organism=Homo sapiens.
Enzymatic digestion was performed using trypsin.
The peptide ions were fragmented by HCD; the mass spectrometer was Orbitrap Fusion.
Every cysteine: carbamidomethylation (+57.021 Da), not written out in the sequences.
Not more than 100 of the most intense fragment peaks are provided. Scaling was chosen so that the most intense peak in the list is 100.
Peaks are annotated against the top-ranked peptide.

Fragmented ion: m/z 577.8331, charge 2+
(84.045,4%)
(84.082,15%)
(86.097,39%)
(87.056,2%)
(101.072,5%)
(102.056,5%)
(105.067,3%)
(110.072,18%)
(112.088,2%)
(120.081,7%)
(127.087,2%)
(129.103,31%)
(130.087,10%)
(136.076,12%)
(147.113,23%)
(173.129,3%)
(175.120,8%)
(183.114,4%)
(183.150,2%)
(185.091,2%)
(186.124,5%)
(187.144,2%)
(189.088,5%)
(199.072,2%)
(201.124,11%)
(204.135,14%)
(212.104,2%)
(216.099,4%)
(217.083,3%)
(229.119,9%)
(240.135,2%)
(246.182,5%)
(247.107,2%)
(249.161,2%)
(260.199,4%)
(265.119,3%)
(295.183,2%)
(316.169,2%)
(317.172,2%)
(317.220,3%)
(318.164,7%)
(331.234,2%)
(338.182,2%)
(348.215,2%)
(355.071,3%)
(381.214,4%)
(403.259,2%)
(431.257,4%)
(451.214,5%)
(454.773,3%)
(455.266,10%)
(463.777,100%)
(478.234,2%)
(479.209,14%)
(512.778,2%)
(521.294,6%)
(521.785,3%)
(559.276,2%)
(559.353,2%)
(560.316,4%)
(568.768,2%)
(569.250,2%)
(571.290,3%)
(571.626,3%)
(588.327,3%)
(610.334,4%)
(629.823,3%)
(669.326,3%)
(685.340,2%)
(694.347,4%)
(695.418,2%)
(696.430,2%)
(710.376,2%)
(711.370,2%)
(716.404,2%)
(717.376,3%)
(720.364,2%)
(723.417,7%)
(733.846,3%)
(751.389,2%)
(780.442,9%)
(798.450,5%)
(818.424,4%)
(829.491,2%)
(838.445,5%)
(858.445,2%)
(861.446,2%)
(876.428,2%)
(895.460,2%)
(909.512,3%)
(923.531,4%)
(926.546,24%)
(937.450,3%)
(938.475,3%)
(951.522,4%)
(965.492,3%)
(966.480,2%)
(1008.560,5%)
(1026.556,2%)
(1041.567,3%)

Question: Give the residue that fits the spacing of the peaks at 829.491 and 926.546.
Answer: The separation is 97.055, consistent with proline (P) at residue mass 97.053.

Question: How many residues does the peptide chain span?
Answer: The peptide is 10 residues long.

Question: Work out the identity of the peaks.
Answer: 147.113: y1 +K | 204.135: y2 +G | 317.220: y3 +L | 716.404: y6 +REN | 829.491: y7 +I | 926.546: y8 +P | 463.777: y8²⁺ | 1041.567: y9 +D | 521.294: y9²⁺ | 229.119: b2 +LD | 838.445: b7 | 951.522: b8 +L | 1008.560: b9 +G | 129.103: y1-H2O | 130.087: y1-NH3 | 186.124: y2-H2O | 909.512: y8-NH3 | 454.773: y8-H2O²⁺ | 455.266: y8-NH3²⁺ | 512.778: y9-NH3²⁺ | 201.124: a2 | 923.531: a8 | 610.334: internal PIREN | 723.417: internal PIRENL | 84.045: imm E-H2O | 84.082: imm K-NH3 | 86.097: imm L/I | 87.056: imm N | 102.056: imm E | 112.088: imm R-NH3

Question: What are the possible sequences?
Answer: LDPIRENLGK
Confidence: very strong, 99%
Could also be: none close

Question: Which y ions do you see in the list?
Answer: y1, y2, y3, y6, y7, y8 and y9.

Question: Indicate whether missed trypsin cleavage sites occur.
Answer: 1, after R5.

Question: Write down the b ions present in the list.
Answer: b2, b7, b8 and b9.

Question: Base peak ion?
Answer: m/z 463.777 represents y8²⁺, namely the last 8 residues (PIRENLGK), charge 2+.